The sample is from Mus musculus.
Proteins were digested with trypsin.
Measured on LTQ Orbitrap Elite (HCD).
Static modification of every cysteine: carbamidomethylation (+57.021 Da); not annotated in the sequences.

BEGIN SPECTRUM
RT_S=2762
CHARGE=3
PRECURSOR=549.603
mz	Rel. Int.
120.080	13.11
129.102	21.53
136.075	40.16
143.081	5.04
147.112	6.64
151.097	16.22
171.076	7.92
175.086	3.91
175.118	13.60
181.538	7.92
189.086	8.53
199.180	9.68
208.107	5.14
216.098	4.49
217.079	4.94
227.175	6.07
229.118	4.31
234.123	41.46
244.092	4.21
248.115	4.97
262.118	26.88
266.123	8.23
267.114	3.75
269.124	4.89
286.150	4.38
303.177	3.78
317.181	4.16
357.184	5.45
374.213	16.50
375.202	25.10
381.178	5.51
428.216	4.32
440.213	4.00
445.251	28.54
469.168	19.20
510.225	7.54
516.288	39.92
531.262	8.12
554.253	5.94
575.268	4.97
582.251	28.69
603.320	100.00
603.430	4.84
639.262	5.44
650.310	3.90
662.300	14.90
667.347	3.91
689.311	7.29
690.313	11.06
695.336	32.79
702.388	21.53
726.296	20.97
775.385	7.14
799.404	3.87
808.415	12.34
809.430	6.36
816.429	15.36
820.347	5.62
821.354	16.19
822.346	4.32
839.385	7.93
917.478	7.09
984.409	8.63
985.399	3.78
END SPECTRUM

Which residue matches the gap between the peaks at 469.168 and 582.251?
The spacing of 113.083 matches leucine or isoleucine (L/I), whose residue mass is 113.084.

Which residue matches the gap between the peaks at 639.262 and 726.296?
A gap of 87.034 fits serine (S), residue mass 87.032.

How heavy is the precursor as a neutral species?
1645.787 Da [(m/z − 1.00728) × 3].

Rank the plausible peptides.
DSHELLLLSEESM[Oxidation]K
Certainty: 0.99
Competing matches: -

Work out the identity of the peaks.
b6 at 695.34, b5 at 582.25, y1-H2O at 129.10, y6 at 726.30, b4 at 469.17, y6-CH4SO at 662.30, b7 at 808.42, y7 at 839.39, y4 at 510.23, y7-CH4SO at 775.39, y1 at 147.11, a5 at 554.25, y3 at 381.18, y5 at 639.26, y5-CH4SO at 575.27, y7-NH3 at 822.35, y3-CH4SO at 317.18
Probable co-eluting peptide: NFILDQTNVSAAAQR, charge 3, m/z 549.95; its peaks: y1 at 175.12, b2 at 262.12, y2 at 303.18, y3 at 374.21, b3 at 375.20, y4 at 445.25, y5 at 516.29, y6 at 603.32, y7 at 702.39, y8 at 816.43, y9 at 917.48